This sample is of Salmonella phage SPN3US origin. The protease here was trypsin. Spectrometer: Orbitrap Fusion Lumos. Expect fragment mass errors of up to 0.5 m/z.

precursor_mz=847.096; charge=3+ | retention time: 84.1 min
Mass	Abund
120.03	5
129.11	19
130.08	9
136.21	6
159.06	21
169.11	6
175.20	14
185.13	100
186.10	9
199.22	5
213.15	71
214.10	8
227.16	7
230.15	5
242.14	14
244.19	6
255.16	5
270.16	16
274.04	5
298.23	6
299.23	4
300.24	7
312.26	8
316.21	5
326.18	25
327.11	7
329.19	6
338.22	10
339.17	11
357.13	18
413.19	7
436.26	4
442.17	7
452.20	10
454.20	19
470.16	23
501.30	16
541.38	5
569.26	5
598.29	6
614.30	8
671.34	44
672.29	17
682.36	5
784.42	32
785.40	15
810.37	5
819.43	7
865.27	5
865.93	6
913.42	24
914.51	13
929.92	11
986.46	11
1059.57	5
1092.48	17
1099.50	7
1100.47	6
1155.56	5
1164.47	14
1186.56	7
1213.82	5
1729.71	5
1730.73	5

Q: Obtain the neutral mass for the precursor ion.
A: That works out to 2538.266 Da: (m/z − 1.00728) × 3.

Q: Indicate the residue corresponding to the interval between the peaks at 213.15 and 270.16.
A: Delta = 57.01; match: glycine (G) (residue mass 57.02).

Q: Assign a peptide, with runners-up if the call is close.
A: IVGSPDLKPETSESWELGLYYR
Confidence: 0.99

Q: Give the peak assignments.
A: a2 = 185.13 | b2 = 213.15 | y5 = 671.34 | y6 = 784.42 | y7 = 913.42 | imm. W = 159.06 | b5 or b9^2 = 454.20 | b4 = 357.13 | y5 M+1 = 672.29 | y18^2 or b20-18^2 = 1092.48 | y3 = 501.30 | b3 = 270.16 | y6 M+1 = 785.40 | y20^2 = 1164.47 | a3 = 242.14 | y1 = 175.20 | y7 M+1 = 914.51 | y16^2 = 986.46 | b4-18 = 339.17 | y15^2 = 929.92 | y2 = 338.22 | y4 = 614.30 | y9 = 1186.56 | y8 = 1099.50 | imm. Y = 136.21 | y8 M+1 = 1100.47 | a4 = 329.19 | y14 M+1 = 1730.73 | y14^2 = 865.27 | y21^2 = 1213.82 | b7 = 682.36 | b8 = 810.37 | y14 = 1729.71 | b5-18 = 436.26

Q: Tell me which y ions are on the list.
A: y1, y2, y3, y4, y5, y6, y7, y8, y9, y14, y15, y16, y20 and y21.

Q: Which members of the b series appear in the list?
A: b2, b3, b4, b7 and b8.

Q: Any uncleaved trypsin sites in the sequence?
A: Count: 0.

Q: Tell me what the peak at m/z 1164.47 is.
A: m/z 1164.47: y20^2, the last 20 residues (GSPDLKPETSESWELGLYYR), charge 2+.